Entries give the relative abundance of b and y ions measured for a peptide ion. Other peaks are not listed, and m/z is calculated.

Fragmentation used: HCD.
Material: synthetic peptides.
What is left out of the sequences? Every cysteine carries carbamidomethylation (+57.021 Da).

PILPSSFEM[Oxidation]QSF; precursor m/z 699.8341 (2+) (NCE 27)
> 166.086,32 = y1
> 211.144,97 = b2
> 253.118,56 = y2
> 324.228,100 = b3
> 381.177,10 = y3
> 421.281,5 = b4
> 508.313,12 = b5
> 528.212,11 = y4
> 595.345,16 = b6
> 657.255,4 = y5
> 742.413,19 = b7
> 804.323,4 = y6
> 871.456,32 = b8
> 891.355,2 = y7
> 978.387,1 = y8
> 1018.491,21 = b9
> 1075.440,34 = y9
> 1146.550,21 = b10
> 1188.524,3 = y10
> 1233.582,4 = b11

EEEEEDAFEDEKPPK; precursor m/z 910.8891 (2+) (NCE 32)
> 147.113,3 = y1
> 244.166,25 = y2
> 259.092,35 = b2
> 341.218,100 = y3
> 388.135,14 = b3
> 469.313,10 = y4
> 517.178,7 = b4
> 588.283,5 = y10++
> 598.356,9 = y5
> 713.383,11 = y6
> 761.247,3 = b6
> 781.846,5 = y13++
> 842.425,13 = y7
> 846.368,3 = y14++
> 979.353,4 = b8
> 989.494,22 = y8
> 1060.531,19 = y9
> 1175.558,17 = y10
> 1304.600,9 = y11
> 1433.643,7 = y12
> 1480.560,3 = b12

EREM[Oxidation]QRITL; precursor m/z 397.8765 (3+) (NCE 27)
> 132.102,48 = y1
> 208.100,1 = b3++
> 233.150,25 = y2
> 281.618,1 = b4++
> 286.151,3 = b2
> 415.194,26 = b3
> 423.698,72 = b6++
> 480.240,35 = b7++
> 502.335,9 = y4
> 530.764,100 = b8++
> 562.229,3 = b4
> 630.393,8 = y5
> 690.288,1 = b5

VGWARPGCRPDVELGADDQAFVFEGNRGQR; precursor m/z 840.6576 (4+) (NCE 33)
> 157.097,6 = b2
> 175.119,44 = y1
> 344.186,32 = y6++
> 360.199,11 = y3
> 414.214,7 = b4
> 520.764,24 = b9++
> 570.315,13 = b5
> 626.804,100 = b11++
> 627.306,81 = y17+++
> 704.858,48 = y12++
> 740.859,15 = b13++
> 762.371,32 = y13++
> 797.401,17 = b14++
> 816.407,10 = y7
> 825.912,10 = b15++
> 861.431,9 = b16++
> 883.914,23 = y16++
> 884.420,39 = b8
> 918.944,18 = b17++
> 930.772,14 = y25+++
> 940.456,23 = y17++
> 963.476,8 = y8
> 976.458,33 = b18++
> 1040.521,10 = b9
> 1054.511,37 = y19++
> 1062.504,14 = b29+++
> 1062.544,14 = y9
> 1160.551,11 = y21++

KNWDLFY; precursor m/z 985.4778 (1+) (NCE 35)
> 182.081,33 = y1
> 243.145,50 = b2
> 329.150,25 = y2
> 429.224,75 = b3
> 544.251,100 = b4
> 657.336,56 = b5
> 804.404,34 = b6

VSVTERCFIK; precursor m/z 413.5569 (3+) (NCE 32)
> 147.113,59 = y1
> 187.108,37 = b2
> 260.197,14 = y2
> 362.202,4 = y5++
> 407.265,2 = y3
> 477.247,36 = y7++
> 526.781,35 = y8++
> 546.779,2 = b9++
> 567.296,4 = y4
> 570.298,100 = y9++
> 723.397,8 = y5
> 953.487,43 = y7

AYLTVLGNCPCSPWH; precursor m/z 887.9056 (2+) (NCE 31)
> 156.077,63 = y1
> 235.108,81 = b2
> 348.192,32 = b3
> 439.209,75 = y3
> 449.239,24 = b4
> 526.241,30 = y4
> 686.271,13 = y5
> 783.324,83 = y6
> 943.355,27 = y7
> 1057.398,12 = y8
> 1114.419,100 = y9
> 1227.503,63 = y10

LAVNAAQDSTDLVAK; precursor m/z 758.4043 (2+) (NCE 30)
> 147.113,23 = y1
> 185.128,79 = b2
> 218.150,37 = y2
> 284.197,22 = b3
> 317.218,15 = y3
> 398.240,12 = b4
> 430.302,16 = y4
> 469.277,18 = b5
> 540.314,10 = b6
> 545.329,7 = y5
> 559.788,5 = y11++
> 646.377,6 = y6
> 666.344,6 = y13++
> 733.409,24 = y7
> 848.436,47 = y8
> 976.495,65 = y9
> 1047.532,100 = y10
> 1086.506,11 = b11
> 1118.569,52 = y11
> 1232.612,52 = y12
> 1331.680,12 = y13

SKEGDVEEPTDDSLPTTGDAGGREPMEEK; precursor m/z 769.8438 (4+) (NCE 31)
> 147.113,3 = y1
> 173.092,1 = b3++
> 216.134,2 = b2
> 276.155,4 = y2
> 373.172,1 = b7++
> 405.198,1 = y3
> 486.219,1 = b9++
> 517.225,3 = b5
> 525.575,20 = y15+++
> 536.743,1 = b10++
> 552.261,5 = y10++
> 616.294,3 = b6
> 633.291,3 = y5
> 638.285,4 = y12++
> 651.770,2 = b12++
> 688.809,15 = y13++
> 695.286,3 = b13++
> 734.999,5 = y21+++
> 739.333,13 = y14++
> 745.336,6 = b7
> 751.828,2 = b14++
> 762.334,1 = y6
> 787.859,100 = y15++
> 844.401,4 = y16++
> 874.379,11 = b8
> 887.917,2 = y17++
> 934.407,6 = b27+++
> 945.431,3 = y18++
> 1002.944,4 = y19++
> 1032.478,1 = y9
> 1072.479,2 = b10
> 1101.995,2 = y21++
> 1103.515,4 = y10
> 1187.506,1 = b11
> 1275.563,2 = y12
> 1376.611,2 = y13
> 1389.565,3 = b13
> 1502.649,3 = b14
> 1574.712,1 = y15

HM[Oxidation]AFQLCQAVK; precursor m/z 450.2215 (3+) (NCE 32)
> 147.113,100 = y1
> 246.181,10 = y2
> 252.107,5 = b4++
> 285.102,39 = b2
> 303.157,3 = y5++
> 316.136,5 = b5++
> 317.218,17 = y3
> 356.139,42 = b3
> 445.277,16 = y4
> 503.207,42 = b4
> 605.308,46 = y5
> 631.266,27 = b5
> 718.392,24 = y6
> 744.350,7 = b6
> 846.450,2 = y7